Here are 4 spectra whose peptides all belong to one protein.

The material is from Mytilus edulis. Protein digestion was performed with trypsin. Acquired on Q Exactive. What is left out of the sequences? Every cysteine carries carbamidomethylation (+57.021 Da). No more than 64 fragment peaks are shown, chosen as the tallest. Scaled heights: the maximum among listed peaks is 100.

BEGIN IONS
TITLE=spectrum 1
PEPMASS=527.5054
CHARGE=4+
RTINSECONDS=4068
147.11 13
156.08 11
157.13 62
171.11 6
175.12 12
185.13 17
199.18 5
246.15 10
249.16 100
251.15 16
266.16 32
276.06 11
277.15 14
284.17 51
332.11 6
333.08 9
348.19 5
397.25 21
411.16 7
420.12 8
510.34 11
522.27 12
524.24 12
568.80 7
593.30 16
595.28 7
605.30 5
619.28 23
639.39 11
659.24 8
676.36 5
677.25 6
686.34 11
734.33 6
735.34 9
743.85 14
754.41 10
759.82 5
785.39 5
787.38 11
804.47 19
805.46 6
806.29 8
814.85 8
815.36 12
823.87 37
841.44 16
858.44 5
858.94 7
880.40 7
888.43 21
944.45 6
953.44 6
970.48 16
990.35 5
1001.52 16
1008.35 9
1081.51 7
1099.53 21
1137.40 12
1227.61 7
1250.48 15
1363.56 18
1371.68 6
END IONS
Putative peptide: ALYICDGSKEESDEIIHK (99%)
Annotated peaks:
- 147.11: y1+
- 157.13: a2+
- 185.13: b2+
- 249.16: LY-CO internal
- 251.15: IH internal
- 266.16: y2-H2O+
- 276.06: CD internal
- 277.15: LY internal
- 284.17: y2+
- 332.11: ESD internal
- 333.08: CDG internal
- 348.19: b3+
- 397.25: y3+
- 420.12: CDGS internal
- 510.34: y4+
- 605.30: y10-H2O++
- 639.39: y5+
- 686.34: y12++
- 735.34: y13-NH3++
- 743.85: y13++
- 754.41: y6+
- 814.85: y14-H2O++
- 815.36: y14-NH3++
- 823.87: y14++
- 841.44: y7+
- 970.48: y8+
- 1081.51: y9-H2O+
- 1099.53: y9+
- 1227.61: y10+
- 1371.68: y12+

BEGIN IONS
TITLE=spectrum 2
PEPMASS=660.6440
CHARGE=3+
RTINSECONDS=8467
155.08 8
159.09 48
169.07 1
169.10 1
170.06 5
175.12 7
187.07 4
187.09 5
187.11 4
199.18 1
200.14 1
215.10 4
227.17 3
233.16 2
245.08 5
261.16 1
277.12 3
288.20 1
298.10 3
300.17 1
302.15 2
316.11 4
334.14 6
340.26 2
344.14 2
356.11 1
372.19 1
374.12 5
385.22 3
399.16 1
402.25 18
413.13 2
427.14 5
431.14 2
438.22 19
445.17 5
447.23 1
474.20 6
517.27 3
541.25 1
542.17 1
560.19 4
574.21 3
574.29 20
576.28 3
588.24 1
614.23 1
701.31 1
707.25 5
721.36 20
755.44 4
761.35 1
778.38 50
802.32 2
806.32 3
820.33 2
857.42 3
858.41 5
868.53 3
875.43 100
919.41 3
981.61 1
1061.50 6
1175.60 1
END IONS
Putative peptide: VDEEGEFLWPGFGDNIR (99%)
Annotated peaks:
- 155.08: PG internal
- 159.09: imm W
- 175.12: y1+
- 187.07: EG internal
- 187.11: a2+
- 215.10: b2+
- 233.16: FL-CO internal
- 245.08: DE internal
- 261.16: FL internal
- 277.12: EF internal
- 288.20: y2+
- 298.10: EEG-H2O internal
- 300.17: LW internal
- 302.15: PGF internal
- 316.11: EEG internal
- 334.14: GEF internal
- 344.14: b3+
- 356.11: DEE-H2O internal
- 374.12: DEE internal
- 385.22: y3-NH3+
- 402.25: y3+
- 438.22: y8++
- 474.20: PGFGD internal
- 517.27: y4+
- 574.29: y5+
- 576.28: EFLW internal
- 588.24: PGFGDN internal
- 721.36: y6+
- 761.35: y7-NH3+
- 778.38: y7+
- 806.32: b7+
- 857.42: y8-H2O+
- 858.41: y8-NH3+
- 875.43: y8+
- 919.41: b8+
- 1061.50: y9+

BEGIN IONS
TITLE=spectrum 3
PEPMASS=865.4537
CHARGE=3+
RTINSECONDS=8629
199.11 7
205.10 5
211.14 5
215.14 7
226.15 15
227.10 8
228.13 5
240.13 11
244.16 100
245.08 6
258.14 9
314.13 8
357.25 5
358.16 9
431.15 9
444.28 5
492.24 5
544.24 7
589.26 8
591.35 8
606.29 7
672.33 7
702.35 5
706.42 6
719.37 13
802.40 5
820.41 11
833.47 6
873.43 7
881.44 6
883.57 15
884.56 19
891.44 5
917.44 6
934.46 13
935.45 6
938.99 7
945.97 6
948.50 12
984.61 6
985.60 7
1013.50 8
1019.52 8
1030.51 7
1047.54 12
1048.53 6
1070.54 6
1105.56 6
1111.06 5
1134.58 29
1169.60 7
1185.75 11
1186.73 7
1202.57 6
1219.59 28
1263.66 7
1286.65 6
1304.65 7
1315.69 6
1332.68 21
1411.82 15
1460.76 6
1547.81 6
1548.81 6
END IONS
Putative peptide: KESFNLTNLGDLKWDELFSIPK (99%)
Annotated peaks:
- 211.14: IP internal
- 215.14: LT internal
- 226.15: y2-H2O+
- 228.13: NL internal
- 240.13: b2-H2O+
- 244.16: y2+
- 245.08: DE internal
- 258.14: b2+
- 357.25: y3+
- 358.16: DEL internal
- 431.15: WDE internal
- 444.28: y4+
- 492.24: b4+
- 544.24: WDEL internal
- 589.26: b5-NH3+
- 591.35: y5+
- 606.29: b5+
- 702.35: b6-NH3+
- 719.37: b6+
- 802.40: b7-H2O+
- 820.41: b7+
- 833.47: y7+
- 881.44: b15++
- 917.44: b8-NH3+
- 934.46: b8+
- 945.97: b16++
- 948.50: y8+
- 1030.51: b9-NH3+
- 1047.54: b9+
- 1111.06: b19-NH3++
- 1134.58: y9+
- 1202.57: b11-NH3+
- 1219.59: b11+
- 1332.68: b12+
- 1460.76: b13+
- 1547.81: y13+
- 1548.81: y13+ M+1

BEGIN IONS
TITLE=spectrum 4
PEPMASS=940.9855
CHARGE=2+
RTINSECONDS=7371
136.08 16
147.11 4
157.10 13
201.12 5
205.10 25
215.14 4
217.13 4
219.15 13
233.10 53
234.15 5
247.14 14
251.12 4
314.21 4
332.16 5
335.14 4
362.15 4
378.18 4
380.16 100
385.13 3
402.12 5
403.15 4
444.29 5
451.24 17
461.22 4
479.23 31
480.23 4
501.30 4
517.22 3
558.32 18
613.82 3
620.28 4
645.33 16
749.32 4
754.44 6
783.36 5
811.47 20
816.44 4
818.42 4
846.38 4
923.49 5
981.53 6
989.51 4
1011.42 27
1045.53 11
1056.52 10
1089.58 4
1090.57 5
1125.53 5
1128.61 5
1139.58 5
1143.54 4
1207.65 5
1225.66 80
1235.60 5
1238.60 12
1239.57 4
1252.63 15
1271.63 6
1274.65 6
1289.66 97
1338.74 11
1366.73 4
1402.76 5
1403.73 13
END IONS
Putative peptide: TMFVIPFSM[Oxidation]GPVGGPISK (99%)
Annotated peaks:
- 147.11: y1+
- 157.10: VG internal
- 201.12: IS internal
- 205.10: a2+
- 219.15: FV-CO internal
- 233.10: b2+
- 234.15: y2+
- 247.14: FV internal
- 332.16: PFS internal
- 362.15: b3-H2O+
- 378.18: MFV internal
- 380.16: b3+
- 444.29: y4+
- 451.24: a4+
- 461.22: b4-H2O+
- 479.23: b4+
- 501.30: y5+
- 558.32: y6+
- 645.33: y13++
- 754.44: y8+
- 811.47: y9+
- 816.44: y16-NH3++
- 818.42: b7-H2O+
- 981.53: y11-CH4SO+
- 1045.53: y11+
- 1128.61: y12-CH4SO+
- 1225.66: y13-CH4SO+
- 1271.63: y13-H2O+
- 1289.66: y13+
- 1338.74: y14-CH4SO+
- 1402.76: y14+

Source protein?
phosphoenolpyruvate carboxykinase (GTP) (MEDL_62370, A0A8S3UYT5).

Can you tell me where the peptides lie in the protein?
ALYICDGSKEESDEIIHK (63-80), TMFVIPFSMGPVGGPISK (160-177), VDEEGEFLWPGFGDNIR (541-557), KESFNLTNLGDLKWDELFSIPK (584-605).

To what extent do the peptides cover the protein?
Coverage 12% (75/646 residues).